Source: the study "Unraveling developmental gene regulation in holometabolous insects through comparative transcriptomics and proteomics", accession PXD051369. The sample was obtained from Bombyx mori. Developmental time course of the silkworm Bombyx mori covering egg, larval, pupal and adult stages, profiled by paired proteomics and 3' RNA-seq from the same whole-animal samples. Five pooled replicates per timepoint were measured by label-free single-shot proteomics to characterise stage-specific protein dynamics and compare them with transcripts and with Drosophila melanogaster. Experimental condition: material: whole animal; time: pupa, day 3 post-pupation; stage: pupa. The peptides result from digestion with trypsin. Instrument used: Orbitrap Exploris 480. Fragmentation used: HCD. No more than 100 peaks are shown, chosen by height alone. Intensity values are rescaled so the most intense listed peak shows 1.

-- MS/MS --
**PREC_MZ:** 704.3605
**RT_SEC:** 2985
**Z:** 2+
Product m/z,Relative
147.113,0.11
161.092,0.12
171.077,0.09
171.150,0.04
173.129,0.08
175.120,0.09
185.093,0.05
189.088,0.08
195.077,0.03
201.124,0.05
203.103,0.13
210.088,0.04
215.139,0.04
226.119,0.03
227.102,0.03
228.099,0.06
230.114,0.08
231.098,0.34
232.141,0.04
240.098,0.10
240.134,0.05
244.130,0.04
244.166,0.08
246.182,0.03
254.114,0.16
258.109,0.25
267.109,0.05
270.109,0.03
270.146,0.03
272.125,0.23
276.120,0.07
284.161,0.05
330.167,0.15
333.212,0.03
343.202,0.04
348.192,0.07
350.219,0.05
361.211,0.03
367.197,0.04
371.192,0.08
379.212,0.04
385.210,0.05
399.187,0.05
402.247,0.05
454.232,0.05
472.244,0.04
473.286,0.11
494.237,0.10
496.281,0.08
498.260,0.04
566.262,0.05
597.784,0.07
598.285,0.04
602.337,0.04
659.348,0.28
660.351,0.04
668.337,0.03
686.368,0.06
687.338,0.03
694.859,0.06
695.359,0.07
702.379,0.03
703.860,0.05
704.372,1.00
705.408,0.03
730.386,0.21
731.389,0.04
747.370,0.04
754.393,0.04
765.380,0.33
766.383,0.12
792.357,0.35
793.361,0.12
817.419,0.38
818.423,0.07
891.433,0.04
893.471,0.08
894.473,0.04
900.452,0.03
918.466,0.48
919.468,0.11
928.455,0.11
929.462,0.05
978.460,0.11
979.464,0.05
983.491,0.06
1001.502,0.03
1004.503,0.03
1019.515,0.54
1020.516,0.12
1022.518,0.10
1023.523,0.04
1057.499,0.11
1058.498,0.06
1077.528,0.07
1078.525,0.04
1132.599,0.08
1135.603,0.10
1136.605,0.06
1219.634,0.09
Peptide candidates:
- TSSLTTSAGEAGLGR: 99%
Mods: none; Formula: C56H98N18O24; Error: +4.5 ppm; Explained intensity: 39%; Bonds covered: 11 of 14; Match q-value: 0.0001; Precursor neutral mass: 1406.706 Da
Matched peaks: 161.092: a2, 171.077: b2-H2O, 173.129: int. SL-CO, 175.120: y1, 185.093: int. TT-H2O, 189.088: b2, 201.124: int. SL, 203.103: int. TT, 215.139: int. LT, 232.141: y2, 258.109: b3-H2O, 276.120: b3, 371.192: b4-H2O, 402.247: y4, 472.244: b5-H2O, 473.286: y5, 659.348: y7, 660.351: y7 isotope, 695.359: parent-H2O++, 730.386: y8, 731.389: y8 isotope, 817.419: y9, 818.423: y9 isotope, 900.452: y10-H2O, 918.466: y10, 919.468: y10 isotope, 1001.502: y11-H2O, 1019.515: y11, 1020.516: y11 isotope, 1132.599: y12, 1219.634: y13